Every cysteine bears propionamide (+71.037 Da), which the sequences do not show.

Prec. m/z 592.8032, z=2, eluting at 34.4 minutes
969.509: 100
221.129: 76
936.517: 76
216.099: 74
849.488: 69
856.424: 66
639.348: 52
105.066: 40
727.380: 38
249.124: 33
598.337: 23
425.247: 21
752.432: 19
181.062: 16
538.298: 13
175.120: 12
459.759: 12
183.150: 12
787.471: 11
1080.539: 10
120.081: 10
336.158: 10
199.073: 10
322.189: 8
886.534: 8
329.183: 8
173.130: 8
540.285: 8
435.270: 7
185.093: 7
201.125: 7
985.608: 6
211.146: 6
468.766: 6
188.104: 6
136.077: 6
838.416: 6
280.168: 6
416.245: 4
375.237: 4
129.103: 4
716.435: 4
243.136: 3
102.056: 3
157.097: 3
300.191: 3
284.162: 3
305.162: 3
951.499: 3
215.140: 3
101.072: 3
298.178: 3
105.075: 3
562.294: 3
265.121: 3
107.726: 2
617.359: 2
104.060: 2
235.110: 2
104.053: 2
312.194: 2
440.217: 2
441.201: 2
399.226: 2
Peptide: SQLEEYLFR (99%)
Formula: C54H81N13O17 | Theoretical neutral mass: 1183.5873 Da | Precursor mass error: +3.8 ppm | Matched intensity: 42% | Bonds covered: 7 of 8 | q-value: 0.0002 | Protein match: Threonine--tRNA ligase (thrS, A0A1M6F7E6) | Precursor neutral mass: 1183.592 Da | Residues whose order the peaks leave open: S1-Q2
Peak annotations: {"175.120": "y1 +R", "322.189": "y2 +F", "435.270": "y3 +L", "598.337": "y4 +Y", "727.380": "y5 +E", "856.424": "y6 +E", "969.509": "y7 +L", "216.099": "b2 +SQ", "329.183": "b3 +L", "305.162": "y2-17", "838.416": "y6-18", "951.499": "y7-18", "1080.539": "y8-17", "540.285": "y8-18^2+", "199.073": "b2-17", "440.217": "b4-18", "441.201": "b4-17", "188.104": "a2", "215.140": "LE-28 internal", "243.136": "LE internal", "101.072": "imm Q", "102.056": "imm E", "120.081": "imm F", "136.077": "imm Y"}
Probably co-isolated: TVVVAVETLVR, charge 2, m/z 593.37; its peaks: b2 201.125, b3 300.191, y6 716.435, y7 787.471, y8 886.534, y9 985.608

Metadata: Sample from Desulfofundulus sp. TPOSR. Conditions of this sample: strain: TPOSR (DSM 110707); genome: GCF_011393055.1; material: cells; treatment: lactate (20 mM) as electron donor; time: mid-exponential phase. Digestion enzyme: trypsin. MS2 spectra: HCD, acquired on Orbitrap Exploris 480.